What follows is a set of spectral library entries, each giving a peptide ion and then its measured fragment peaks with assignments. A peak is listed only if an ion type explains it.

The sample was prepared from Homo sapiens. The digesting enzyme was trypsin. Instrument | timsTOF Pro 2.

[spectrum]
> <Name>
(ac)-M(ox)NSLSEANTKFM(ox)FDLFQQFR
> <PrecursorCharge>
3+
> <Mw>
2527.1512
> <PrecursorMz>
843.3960
m/e INTENSITY assignment
373.119 102 b3-H2O
450.242 26 y3
486.195 55 b4-H2O
504.210 56 b4
573.235 90 b5-H2O
578.298 47 y4
761.887 31 y11++
812.396 35 y12++
838.448 53 y6
895.931 62 y14-H2O++
953.473 54 y7
1100.565 90 y8
1113.040 117 y18++
1247.587 26 y9
1737.849 60 y13
1738.852 72 y13 M+1
1808.870 150 y14
2024.961 999 y16
2275.106 84 y19-CH4SO
2322.110 49 y19-NH3
2339.116 333 y19
Est. probability: 0.99